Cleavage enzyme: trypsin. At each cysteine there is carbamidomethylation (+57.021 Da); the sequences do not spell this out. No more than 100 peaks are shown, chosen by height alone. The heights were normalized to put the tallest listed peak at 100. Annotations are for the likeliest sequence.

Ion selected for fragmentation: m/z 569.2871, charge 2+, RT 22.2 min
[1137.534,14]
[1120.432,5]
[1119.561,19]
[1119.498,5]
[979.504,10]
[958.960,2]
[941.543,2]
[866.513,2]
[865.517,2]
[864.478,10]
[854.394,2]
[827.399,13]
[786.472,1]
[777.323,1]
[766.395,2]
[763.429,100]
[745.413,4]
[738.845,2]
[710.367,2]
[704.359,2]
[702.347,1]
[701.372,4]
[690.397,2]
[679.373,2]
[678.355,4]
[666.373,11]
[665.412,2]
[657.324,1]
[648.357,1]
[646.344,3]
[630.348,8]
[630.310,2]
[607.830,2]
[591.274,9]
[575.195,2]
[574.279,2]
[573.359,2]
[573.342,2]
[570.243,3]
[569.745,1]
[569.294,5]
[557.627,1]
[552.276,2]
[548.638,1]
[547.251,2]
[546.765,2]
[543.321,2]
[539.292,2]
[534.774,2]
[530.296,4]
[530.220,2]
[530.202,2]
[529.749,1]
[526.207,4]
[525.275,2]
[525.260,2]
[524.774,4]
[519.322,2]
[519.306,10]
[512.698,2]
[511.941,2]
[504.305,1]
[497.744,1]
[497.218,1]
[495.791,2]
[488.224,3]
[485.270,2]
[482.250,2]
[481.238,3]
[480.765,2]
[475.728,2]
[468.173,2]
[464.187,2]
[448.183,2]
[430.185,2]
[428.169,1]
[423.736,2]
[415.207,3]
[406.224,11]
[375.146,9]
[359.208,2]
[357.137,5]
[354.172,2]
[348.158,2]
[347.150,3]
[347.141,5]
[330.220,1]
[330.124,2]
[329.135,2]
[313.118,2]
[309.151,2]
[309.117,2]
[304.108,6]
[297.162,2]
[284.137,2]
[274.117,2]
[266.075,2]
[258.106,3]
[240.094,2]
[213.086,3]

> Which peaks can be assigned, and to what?
406.224 = y4, 519.306 = y5 +I, 666.373 = y6 +F, 763.429 = y7 +P, 864.478 = y8 +T, 979.504 = y9 +D, 375.146 = b4, 648.357 = y6-18, 745.413 = y7-18, 423.736 = y8-18^2+, 357.137 = b4-18, 347.150 = a4, 304.108 = int(SDT)

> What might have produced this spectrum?
ASDTPFITASK (confidence 0.99)